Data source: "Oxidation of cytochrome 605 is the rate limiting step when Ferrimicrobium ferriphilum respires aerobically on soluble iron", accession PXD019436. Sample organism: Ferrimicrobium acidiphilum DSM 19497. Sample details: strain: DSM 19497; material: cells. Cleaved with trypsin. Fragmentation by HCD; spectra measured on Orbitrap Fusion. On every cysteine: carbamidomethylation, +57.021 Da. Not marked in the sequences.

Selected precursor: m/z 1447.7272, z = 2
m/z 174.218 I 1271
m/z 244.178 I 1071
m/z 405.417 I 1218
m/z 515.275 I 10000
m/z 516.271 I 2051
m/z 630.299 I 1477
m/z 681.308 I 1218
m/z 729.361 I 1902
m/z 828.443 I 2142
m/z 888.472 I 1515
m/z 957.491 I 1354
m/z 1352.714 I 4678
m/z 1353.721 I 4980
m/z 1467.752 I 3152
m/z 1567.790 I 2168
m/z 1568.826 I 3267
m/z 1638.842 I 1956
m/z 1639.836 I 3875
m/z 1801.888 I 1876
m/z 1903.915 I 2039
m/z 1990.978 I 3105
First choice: FLNAASTSLSTYATNPLWQVVDGPWR - 0.90
PTMs: none; Chemical formula: C133H196N34O39; Monoisotopic mass: 2893.4399 Da; Matched intensity: 55%; Bond coverage: 8 of 25; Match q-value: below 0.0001; Protein: Oligopeptide-binding protein AppA (appA1, A0A0D8FR19); Residues: 230-255; Stretches of unproven order: F1-T11, T14-N15, P16-Q19, G23-R26
Peak identities:
* 515.28 = y4
* 1353.72 = y11 isotope
* 1352.71 = y11
* 1567.79 = y13
* 828.44 = y7
* 1638.84 = y14
* 729.36 = y6
* 1801.89 = y15
* 630.30 = y5